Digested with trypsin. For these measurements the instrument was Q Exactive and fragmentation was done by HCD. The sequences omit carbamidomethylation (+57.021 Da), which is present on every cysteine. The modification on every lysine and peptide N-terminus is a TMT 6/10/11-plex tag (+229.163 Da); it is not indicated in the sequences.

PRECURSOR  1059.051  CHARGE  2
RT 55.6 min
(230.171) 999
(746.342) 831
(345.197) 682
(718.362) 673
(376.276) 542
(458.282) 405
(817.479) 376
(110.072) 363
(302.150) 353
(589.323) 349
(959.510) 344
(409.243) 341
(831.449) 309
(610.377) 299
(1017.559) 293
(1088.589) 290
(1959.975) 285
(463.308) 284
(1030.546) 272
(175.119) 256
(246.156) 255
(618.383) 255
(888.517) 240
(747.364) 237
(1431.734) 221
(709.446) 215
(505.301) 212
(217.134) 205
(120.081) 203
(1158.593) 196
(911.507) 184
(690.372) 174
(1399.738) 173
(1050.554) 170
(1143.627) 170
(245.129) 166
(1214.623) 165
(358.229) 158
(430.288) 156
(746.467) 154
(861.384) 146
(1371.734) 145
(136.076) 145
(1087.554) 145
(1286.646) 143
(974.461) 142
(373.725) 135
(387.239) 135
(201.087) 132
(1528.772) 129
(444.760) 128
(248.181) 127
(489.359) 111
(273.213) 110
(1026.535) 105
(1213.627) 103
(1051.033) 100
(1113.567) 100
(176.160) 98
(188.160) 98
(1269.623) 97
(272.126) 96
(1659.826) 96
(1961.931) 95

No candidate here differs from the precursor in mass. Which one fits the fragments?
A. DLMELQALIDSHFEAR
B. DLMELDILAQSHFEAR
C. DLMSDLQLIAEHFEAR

A fits best.

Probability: 0.99
Marked peaks:
- imm H, 110.072
- imm F, 120.081
- y1, 175.119
- tag ion, 230.171
- y2, 246.156
- b1, 345.197
- a2, 430.288
- b2, 458.282
- b3, 589.323
- a4, 690.372
- b4, 718.362
- b5, 831.449
- y7, 861.384
- b6, 959.510
- y8, 974.461
- b7, 1030.546
- y9, 1087.554
- b8, 1143.627
- y10, 1158.593
- y11-NH3, 1269.623
- y11, 1286.646
- b10, 1371.734
- y12, 1399.738
- y13, 1528.772
- y14, 1659.826